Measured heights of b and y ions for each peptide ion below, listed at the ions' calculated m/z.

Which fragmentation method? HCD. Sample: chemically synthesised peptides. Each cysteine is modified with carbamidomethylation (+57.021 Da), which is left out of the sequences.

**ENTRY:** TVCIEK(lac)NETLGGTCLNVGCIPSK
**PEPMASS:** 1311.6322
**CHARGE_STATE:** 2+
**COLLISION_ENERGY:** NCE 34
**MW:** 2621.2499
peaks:
147.11 | 152 y1+
201.12 | 187 b2+
234.14 | 266 y2+
331.20 | 1000 y3+
444.28 | 208 y4+

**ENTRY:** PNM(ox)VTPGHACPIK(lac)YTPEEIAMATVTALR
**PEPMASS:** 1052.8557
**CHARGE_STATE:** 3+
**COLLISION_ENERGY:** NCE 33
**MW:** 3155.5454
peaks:
175.12 | 319 y1+
212.10 | 257 b2+
288.20 | 118 y2+
359.14 | 207 b3+
359.24 | 41 y3+
458.21 | 77 b4+
460.29 | 51 y4+
559.25 | 131 b5+
660.40 | 130 y6+
701.37 | 60 y13++
731.44 | 213 y7+
850.39 | 55 b8+
862.48 | 236 y8+
933.52 | 453 y9+
1046.60 | 239 y10+
1175.65 | 164 y11+
1304.69 | 99 y12+
1401.74 | 1000 y13+
1435.18 | 54 b26++
1502.79 | 150 y14+
1665.85 | 184 y15+

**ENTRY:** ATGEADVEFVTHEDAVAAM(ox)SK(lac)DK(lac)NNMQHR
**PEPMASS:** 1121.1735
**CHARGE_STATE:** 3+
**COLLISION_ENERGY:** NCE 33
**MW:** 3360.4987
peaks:
175.12 | 64 y1+
312.18 | 29 y2+
359.16 | 9 b4+
440.24 | 11 y3+
685.32 | 13 y5+
799.36 | 25 y6+
895.42 | 10 y14++
999.48 | 43 y7+
1114.51 | 26 y8+
1120.52 | 1000 b11+
1401.65 | 30 y10+

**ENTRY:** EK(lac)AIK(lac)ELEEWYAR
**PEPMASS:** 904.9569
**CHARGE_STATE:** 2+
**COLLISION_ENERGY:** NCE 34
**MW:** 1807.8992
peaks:
175.12 | 491 y1+
246.16 | 166 y2+
330.17 | 604 b2+
401.20 | 666 b3+
409.22 | 249 y3+
427.20 | 22 y6++
514.29 | 76 b4+
595.30 | 350 y4+
648.32 | 37 y9++
714.40 | 31 b5+
724.34 | 327 y5+
853.38 | 360 y6+
966.47 | 587 y7+
1095.51 | 806 y8+
1295.63 | 1000 y9+
1408.71 | 443 y10+
1479.75 | 672 y11+

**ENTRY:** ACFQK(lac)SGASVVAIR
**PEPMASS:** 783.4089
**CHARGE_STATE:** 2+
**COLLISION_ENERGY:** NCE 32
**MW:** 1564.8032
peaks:
175.12 | 921 y1+
288.20 | 51 y2+
359.24 | 203 y3+
458.31 | 29 y4+
557.38 | 42 y5+
594.34 | 19 y11++
604.29 | 29 b11++
639.81 | 14 b12++
644.41 | 56 y6+
747.89 | 1000 y13++
772.47 | 114 y8+
859.50 | 321 y9+
1059.62 | 173 y10+
1187.67 | 54 y11+
1334.74 | 153 y12+
1391.70 | 8 b13+

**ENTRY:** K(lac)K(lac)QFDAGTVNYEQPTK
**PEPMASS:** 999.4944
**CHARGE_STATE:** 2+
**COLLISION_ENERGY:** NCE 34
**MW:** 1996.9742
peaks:
147.11 | 251 y1+
248.16 | 137 y2+
345.21 | 737 y3+
401.24 | 1000 b2+
473.27 | 166 y4+
529.30 | 550 b3+
602.31 | 176 y5+
676.37 | 132 b4+
765.38 | 164 y6+
879.42 | 377 y7+
978.49 | 141 y8+
1079.54 | 163 y9+
1136.56 | 383 y10+
1207.60 | 405 y11+
1322.62 | 392 y12+
1469.69 | 318 y13+
1597.75 | 188 y14+

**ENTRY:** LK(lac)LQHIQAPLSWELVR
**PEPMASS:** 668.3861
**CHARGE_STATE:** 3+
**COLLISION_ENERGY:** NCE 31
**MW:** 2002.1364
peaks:
175.12 | 257 y1+
314.21 | 1000 b2+
346.71 | 51 b5++
387.27 | 268 y3+
395.22 | 52 y6++
500.28 | 83 y8++
502.80 | 132 b8++
516.31 | 335 y4+
555.35 | 60 b4+
692.41 | 125 b5+
702.39 | 318 y5+
789.43 | 444 y6+
902.51 | 300 y7+
945.53 | 200 y15++
999.56 | 543 y8+
1004.59 | 205 b8+
1070.60 | 30 y9+
1198.66 | 147 y10+

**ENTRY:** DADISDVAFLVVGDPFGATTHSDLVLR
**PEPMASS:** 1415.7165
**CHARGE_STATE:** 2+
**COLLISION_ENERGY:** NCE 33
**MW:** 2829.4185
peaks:
175.12 | 146 y1+
187.07 | 78 b2+
288.20 | 92 y2+
302.10 | 408 b3+
387.27 | 45 y3+
415.18 | 154 b4+
500.36 | 317 y4+
502.21 | 72 b5+
615.38 | 36 y5+
617.24 | 169 b6+
702.41 | 88 y6+
707.38 | 48 y13++
716.31 | 161 b7+
787.35 | 276 b8+
839.47 | 77 y7+
934.42 | 220 b9+
940.52 | 61 y8+
1041.57 | 108 y9+
1047.50 | 69 b10+
1169.63 | 88 y11+
1316.70 | 28 y12+
1413.75 | 1000 y13+
1528.78 | 71 y14+
1585.80 | 273 y15+
1684.87 | 168 y16+
1783.93 | 109 y17+

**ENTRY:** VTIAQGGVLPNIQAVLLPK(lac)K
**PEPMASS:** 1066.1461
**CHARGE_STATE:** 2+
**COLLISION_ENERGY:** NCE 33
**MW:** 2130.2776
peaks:
147.11 | 18 y1+
201.12 | 152 b2+
314.21 | 86 b3+
347.23 | 132 y2+
385.24 | 120 b4+
444.28 | 1000 y3+
513.30 | 28 b5+
557.37 | 165 y4+
570.32 | 18 b6+
627.35 | 59 b7+
646.90 | 14 y11++
670.45 | 146 y5+
726.41 | 42 b8+
769.52 | 63 y6+
839.50 | 21 b9+
840.56 | 51 y7+
968.61 | 54 y8+
1050.59 | 16 b11+
1081.70 | 23 y9+
1195.74 | 19 y10+
1292.79 | 415 y11+
1405.88 | 153 y12+
1504.95 | 26 y13+
1561.97 | 22 y14+
1618.99 | 93 y15+

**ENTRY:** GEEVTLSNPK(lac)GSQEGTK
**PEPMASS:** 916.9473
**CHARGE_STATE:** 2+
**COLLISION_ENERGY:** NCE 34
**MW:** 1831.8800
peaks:
147.11 | 74 y1+
187.07 | 414 b2+
248.16 | 60 y2+
305.18 | 110 y3+
316.11 | 385 b3+
415.18 | 89 b4+
434.22 | 119 y4+
502.26 | 137 y9++
516.23 | 99 b5+
562.28 | 77 y5+
649.32 | 133 y6+
706.34 | 407 y7+
906.45 | 105 y8+
1003.51 | 1000 y9+
1117.55 | 302 y10+
1204.58 | 393 y11+
1317.66 | 172 y12+
1418.71 | 190 y13+